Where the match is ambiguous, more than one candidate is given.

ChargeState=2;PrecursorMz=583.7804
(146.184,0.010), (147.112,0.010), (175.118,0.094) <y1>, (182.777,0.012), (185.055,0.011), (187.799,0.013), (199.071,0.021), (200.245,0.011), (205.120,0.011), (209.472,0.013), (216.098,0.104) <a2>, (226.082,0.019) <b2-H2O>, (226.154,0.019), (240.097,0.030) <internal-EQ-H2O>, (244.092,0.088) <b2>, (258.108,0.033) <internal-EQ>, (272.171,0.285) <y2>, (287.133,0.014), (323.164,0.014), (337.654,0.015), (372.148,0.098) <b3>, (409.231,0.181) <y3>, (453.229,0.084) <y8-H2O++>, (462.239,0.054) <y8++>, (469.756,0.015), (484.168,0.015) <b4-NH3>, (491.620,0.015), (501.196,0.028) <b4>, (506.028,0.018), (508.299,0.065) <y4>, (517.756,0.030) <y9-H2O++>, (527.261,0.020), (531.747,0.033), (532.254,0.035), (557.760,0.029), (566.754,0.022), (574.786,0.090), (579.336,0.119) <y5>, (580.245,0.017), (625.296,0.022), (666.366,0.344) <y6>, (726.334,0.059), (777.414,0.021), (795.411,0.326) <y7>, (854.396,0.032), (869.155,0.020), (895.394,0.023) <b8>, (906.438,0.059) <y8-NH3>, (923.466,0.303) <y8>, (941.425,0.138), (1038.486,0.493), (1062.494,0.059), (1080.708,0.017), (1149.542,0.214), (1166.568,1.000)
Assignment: NEQESAVHPR
P(correct): 99%
Mass error: -1.2 ppm; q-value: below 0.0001; Protein match: Drebrin-like protein (DBNL, Q9UJU6); Location: 249-258; Order taken from the database: N1-E2

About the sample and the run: The biological source of the sample is Homo sapiens. Sample conditions: strain: HCT116; material: cells; treatment: doxorubicin and biotin; dose: doxorubicin 1 µM; biotin 50 µM; time: 24 h; medium: McCoy's 5A with dialyzed FBS; extract: streptavidin enrichment of biotinylated proteins. The enzyme used for digestion was trypsin. Spectra were acquired on Q Exactive. These are deconvoluted peaks, so an ion of higher charge, the precursor included, can appear at its 1+ m/z.